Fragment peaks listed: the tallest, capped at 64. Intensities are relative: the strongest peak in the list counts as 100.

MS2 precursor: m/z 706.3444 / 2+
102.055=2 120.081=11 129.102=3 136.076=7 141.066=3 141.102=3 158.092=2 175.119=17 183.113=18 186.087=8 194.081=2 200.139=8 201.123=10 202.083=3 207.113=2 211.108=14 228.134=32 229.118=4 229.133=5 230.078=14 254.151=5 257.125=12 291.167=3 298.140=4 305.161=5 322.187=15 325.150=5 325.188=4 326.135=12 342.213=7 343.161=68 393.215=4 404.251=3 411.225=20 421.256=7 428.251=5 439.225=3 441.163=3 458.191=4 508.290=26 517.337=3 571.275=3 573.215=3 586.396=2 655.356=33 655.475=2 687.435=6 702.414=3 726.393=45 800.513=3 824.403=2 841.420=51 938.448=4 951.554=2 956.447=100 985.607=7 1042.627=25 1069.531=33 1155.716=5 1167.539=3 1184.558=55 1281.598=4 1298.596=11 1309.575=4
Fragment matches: 175.12 -> y1; 322.19 -> y2; 421.26 -> y3; 508.29 -> y4; 655.36 -> y5; 726.39 -> y6; 841.42 -> y7; 956.45 -> y8; 1069.53 -> y9; 1184.56 -> y10; 1298.60 -> y11; 228.13 -> b2; 343.16 -> b3; 571.28 -> b5; 158.09 -> y1-NH3; 305.16 -> y2-NH3; 1167.54 -> y10-NH3; 211.11 -> b2-NH3; 325.15 -> b3-H2O; 326.14 -> b3-NH3; 200.14 -> a2; 201.12 -> DL-CO internal; 202.08 -> ND-CO internal; 229.12 -> DL internal; 230.08 -> ND internal; 458.19 -> NDLD internal; 120.08 -> imm. F
Assignment: LNDLDDAFSVFR
Reliability: 99%
Modified residues: none
Theoretical neutral mass: 1410.6779 Da
Precursor mass error: -2.6 ppm
Intensity explained: 74%
Cleavages seen: 11 of 11
Neutral mass: 1410.674 Da
Residues the ladder does not order: none

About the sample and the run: Sample conditions: organism: unclassified Chromatiaceae bacterium; strain: isolate SS13; material: cells. The protease used was trypsin. Source instrument: Q Exactive HF.